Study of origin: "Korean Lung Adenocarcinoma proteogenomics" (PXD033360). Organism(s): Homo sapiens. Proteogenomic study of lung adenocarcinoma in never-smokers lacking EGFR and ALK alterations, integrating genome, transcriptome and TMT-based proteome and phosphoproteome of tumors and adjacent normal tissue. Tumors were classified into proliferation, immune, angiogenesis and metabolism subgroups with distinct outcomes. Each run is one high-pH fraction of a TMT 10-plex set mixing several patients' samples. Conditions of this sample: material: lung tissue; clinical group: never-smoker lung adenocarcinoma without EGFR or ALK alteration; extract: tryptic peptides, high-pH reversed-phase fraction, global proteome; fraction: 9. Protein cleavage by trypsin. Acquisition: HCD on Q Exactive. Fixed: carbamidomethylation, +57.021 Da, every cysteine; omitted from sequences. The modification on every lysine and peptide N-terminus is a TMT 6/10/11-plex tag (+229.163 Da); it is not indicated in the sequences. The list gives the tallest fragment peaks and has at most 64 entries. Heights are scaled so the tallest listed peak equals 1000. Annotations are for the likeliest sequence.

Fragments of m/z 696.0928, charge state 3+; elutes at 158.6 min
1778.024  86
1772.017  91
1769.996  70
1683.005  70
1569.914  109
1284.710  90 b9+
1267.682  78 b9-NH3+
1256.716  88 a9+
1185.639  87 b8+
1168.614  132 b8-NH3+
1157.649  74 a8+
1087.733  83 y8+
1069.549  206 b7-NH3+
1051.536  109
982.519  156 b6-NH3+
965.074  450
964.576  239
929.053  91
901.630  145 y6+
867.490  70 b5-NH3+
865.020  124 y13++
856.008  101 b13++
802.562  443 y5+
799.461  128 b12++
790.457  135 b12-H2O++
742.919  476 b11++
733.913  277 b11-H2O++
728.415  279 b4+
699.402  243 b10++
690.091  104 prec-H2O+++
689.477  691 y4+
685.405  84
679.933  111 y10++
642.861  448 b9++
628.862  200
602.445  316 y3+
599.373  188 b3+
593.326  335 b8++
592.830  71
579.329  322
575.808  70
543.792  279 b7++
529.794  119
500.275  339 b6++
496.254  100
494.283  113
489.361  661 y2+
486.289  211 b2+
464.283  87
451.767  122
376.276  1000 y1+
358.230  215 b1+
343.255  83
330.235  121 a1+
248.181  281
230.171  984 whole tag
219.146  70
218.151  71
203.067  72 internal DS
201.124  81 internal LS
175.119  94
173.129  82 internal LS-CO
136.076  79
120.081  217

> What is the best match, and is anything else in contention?
QQLERDSVVLSLLK - 0.99

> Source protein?
Centromere/kinetochore protein zw10 homolog (ZW10, O43264), residues 97 to 110.

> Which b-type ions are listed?
b1, b2, b3, b4, b6, b7, b8, b9, b10, b11, b12 and b13.

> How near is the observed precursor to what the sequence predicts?
The theoretical m/z is 696.0927, which gives an error of +0.1 ppm.